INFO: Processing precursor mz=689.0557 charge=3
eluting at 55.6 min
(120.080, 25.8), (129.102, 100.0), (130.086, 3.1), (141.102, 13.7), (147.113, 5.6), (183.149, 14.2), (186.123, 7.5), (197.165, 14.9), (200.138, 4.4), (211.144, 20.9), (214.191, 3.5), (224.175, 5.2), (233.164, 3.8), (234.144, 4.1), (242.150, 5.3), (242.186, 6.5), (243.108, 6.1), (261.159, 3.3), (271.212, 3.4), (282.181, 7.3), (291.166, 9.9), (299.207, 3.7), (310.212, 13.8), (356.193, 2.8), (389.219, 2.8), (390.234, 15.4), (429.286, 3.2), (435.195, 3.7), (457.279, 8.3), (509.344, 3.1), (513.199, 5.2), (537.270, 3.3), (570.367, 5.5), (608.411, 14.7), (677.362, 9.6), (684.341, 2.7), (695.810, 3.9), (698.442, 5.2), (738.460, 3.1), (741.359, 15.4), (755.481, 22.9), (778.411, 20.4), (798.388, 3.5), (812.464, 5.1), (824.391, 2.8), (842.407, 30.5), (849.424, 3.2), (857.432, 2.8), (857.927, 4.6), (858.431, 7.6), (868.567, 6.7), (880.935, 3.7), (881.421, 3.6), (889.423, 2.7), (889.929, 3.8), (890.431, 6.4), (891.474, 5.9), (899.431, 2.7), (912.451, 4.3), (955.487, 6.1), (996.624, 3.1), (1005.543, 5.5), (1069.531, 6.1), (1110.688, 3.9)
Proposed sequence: [Carbamidomethyl]-KIPLVFLQNITGFM[Oxidation]VGSK [toss-up] / K[Carbamidomethyl]IPLVFLQNITGFM[Oxidation]VGSK [long shot]
The peaks do not settle the modification site.
Protein: Propionyl CoA carboxylase beta subunit (lpg1827, Q5ZUH1); Protein positions: 367-384
Peak annotations (best match): 147.113 y1; 234.144 y2; 291.166 y3; 390.234 y4; 537.270 y5; 684.341 y6; 741.359 y7; 842.407 y8; 955.487 y9; 1069.531 y10; 186.123 b1; 299.207 b2; 509.344 b4; 608.411 b5; 755.481 b6; 868.567 b7; 996.624 b8; 129.102 y1-H2O; 130.086 y1-NH3; 677.362 y7-CH4SO; 778.411 y8-CH4SO; 824.391 y8-H2O; 282.181 b2-NH3; 141.102 b2-H2O^2; 738.460 b6-NH3; 271.212 a2; 310.212 internal PLV; 356.193 internal LQN; 389.219 internal FLQ; 457.279 internal PLVF; 570.367 internal PLVFL; 120.080 imm F

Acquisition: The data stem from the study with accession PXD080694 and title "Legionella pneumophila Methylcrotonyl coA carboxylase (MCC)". Organisms in this study: Legionella pneumophila subsp. pneumophila and Legionella pneumophila subsp. pneumophila str. Philadelphia 1. StrepXT affinity purification, SDS-PAGE, gel band excision, digestion, LC-MS/MS on Orbitrap Exploris 240. Sample details: strain: Philadelphia 1 (ATCC 33152); extract: StrepXT affinity purification, SDS-PAGE gel band. The proteins underwent trypsin digestion. What were the spectra measured on? Orbitrap Exploris 240.